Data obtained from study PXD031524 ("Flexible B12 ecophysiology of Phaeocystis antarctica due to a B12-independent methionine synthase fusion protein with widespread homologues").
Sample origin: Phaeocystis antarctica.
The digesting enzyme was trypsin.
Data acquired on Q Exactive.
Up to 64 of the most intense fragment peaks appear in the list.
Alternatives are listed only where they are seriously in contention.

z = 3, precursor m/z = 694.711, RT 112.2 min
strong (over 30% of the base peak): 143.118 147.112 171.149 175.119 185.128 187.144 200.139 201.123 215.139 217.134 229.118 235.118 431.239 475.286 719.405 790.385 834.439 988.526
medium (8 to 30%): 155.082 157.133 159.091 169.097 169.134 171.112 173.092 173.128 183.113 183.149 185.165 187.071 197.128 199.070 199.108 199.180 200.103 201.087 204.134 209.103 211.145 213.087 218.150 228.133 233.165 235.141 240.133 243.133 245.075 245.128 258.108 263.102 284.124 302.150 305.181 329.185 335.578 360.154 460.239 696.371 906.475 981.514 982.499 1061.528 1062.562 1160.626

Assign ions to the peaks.
  147.112 y1
  218.150 y2
  305.181 y3
  475.286 y5
  719.405 y7
  834.439 y8
  981.514 y9
  217.134 b4++
  988.526 b9
  200.139 y2-H2O
  201.123 y2-NH3
  171.149 a2
  302.150 internal PFG
  329.185 internal GLSA
  360.154 internal PFD
  431.239 internal VPHP

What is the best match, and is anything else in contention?
VVPHPVPFDLFDPFGLSAK
Confidence: 90%

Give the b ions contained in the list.
b4 and b9.

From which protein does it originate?
Chlorophyll a-b binding protein, chloroplastic (PANT1444_LOCUS19392, A0A7S0I1P5), residues 15 to 33.